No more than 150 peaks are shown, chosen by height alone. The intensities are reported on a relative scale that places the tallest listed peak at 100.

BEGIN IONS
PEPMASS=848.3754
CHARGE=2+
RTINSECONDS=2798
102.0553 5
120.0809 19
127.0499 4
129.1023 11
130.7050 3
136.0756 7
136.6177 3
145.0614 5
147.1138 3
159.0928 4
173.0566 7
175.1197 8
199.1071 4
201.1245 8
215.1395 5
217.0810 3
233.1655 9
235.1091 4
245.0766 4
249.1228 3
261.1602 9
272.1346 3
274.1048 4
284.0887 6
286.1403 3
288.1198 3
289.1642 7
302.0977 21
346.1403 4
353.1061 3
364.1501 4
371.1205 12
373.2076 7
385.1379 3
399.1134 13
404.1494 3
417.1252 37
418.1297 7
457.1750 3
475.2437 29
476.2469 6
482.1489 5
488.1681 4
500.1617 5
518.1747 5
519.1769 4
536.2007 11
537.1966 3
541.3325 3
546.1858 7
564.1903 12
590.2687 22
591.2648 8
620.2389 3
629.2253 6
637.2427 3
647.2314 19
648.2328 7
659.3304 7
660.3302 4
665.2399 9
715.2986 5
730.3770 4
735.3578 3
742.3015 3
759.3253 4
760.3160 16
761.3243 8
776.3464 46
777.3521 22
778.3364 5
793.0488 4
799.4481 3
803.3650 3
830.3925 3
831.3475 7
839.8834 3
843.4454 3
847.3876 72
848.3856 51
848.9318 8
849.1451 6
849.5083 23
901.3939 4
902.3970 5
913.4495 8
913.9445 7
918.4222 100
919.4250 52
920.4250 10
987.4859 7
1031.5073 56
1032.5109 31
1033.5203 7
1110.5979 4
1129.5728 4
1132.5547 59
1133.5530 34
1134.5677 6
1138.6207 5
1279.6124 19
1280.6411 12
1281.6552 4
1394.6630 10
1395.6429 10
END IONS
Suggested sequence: N(+0.98)GEDFTLAAWDWNR (0.99)
PTMs: deamidation on N1; Theoretical neutral mass: 1694.7325 Da; Explained intensity: 65%; Bonds covered: 11 of 13; Protein: Dipeptidyl carboxypeptidase (Celly_2846, F0RBL3); Protein's organism: Cellulophaga lytica; Neutral mass: 1694.736 Da
Annotation: 102.0553 = Imm-E, 120.0809 = Imm-F, 145.0614 = a2, 159.0928 = Imm-W, 173.0566 = b2, 175.1197 = y1, 215.1395 = TL internal, 217.0810 = ED-CO internal, 245.0766 = ED internal, 249.1228 = FT internal, 272.1346 = y2-NH3, 274.1048 = a3, 284.0887 = b3-H2O, 289.1642 = y2, 302.0977 = b3, 346.1403 = DFT-H2O internal, 364.1501 = DFT internal, 399.1134 = b4-H2O, 417.1252 = b4, 418.1297 = b4 isotope, 475.2437 = y3, 476.2469 = y3 isotope, 536.2007 = a5, 546.1858 = b5-H2O, 564.1903 = b5, 590.2687 = y4, 637.2427 = a6, 647.2314 = b6-H2O, 648.2328 = b6-H2O isotope, 665.2399 = b6, 759.3253 = y5-NH3, 760.3160 = b7-H2O, 761.3243 = b7-H2O isotope, 776.3464 = y5, 777.3521 = y5 isotope, 778.3364 = b7, 831.3475 = b8-H2O, 901.3939 = y7-NH3, 902.3970 = b9-H2O, 918.4222 = y7, 919.4250 = y7 isotope, 920.4250 = y7 2nd isotope, 1031.5073 = y8, 1032.5109 = y8 isotope, 1033.5203 = y8 2nd isotope, 1132.5547 = y9, 1133.5530 = y9 isotope, 1279.6124 = y10, 1394.6630 = y11

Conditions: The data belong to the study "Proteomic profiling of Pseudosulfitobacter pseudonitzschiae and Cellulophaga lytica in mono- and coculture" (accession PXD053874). Species in the dataset: Cellulophaga lytica and Pseudosulfitobacter pseudonitzschiae. The sample: material: cells from agar colonies; medium: RMAR agar (1.2% agar). Digestion was done with trypsin. Instrument: Orbitrap Exploris 480; fragmentation: HCD.